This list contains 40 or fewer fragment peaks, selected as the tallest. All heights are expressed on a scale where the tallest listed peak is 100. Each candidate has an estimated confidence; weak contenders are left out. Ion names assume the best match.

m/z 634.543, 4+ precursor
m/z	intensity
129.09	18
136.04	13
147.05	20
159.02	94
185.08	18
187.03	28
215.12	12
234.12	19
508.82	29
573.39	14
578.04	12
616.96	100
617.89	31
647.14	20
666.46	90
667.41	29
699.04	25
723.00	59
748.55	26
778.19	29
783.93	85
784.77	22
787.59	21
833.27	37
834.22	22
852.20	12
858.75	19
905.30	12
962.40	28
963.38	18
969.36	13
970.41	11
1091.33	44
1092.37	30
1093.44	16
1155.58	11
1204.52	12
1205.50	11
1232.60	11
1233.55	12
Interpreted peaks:
ion	m/z
y1 +K	147.05
y2 +S	234.12
y8++	508.82
y9++ +E	573.39
y10 +S	1232.60
y10++	616.96
y11++ +V	666.46
y12++ +L	723.00
y13++ +E	787.59
y14++ +E	852.20
y19+++	783.93
b2 +SV	187.03
b7	833.27
b9 +EE	1091.33
b10 +L	1204.52
y1-H2O	129.09
a2	159.02
b8 or b16++	962.40
b7 13C	834.22
b9 13C	1092.37
b10 13C	1205.50
What it could be:
1) SVDRMEDEELVSEFRTFCQSK (99%)
PTMs: none | Backbone bonds with an ion: 10 of 20 | From protein: acetyl-CoA carboxylase (LOC108715603, A0A1L8HZX3) | Protein positions: 1397-1417 | Observed mass: 2534.143 Da | Order not shown by the fragments: S1-V2, D3-D7, F14-Q19

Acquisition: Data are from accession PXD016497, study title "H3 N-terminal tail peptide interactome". The origin of the sample is Xenopus laevis. Conditions of this sample: material: egg extract; extract: biotinylated H3.3 N-terminal tail peptide pull-down, streptavidin beads. The digest was prepared with trypsin. Note that the data were acquired on Orbitrap Fusion with HCD fragmentation. The fragment scans are low resolution (about ±0.5 m/z).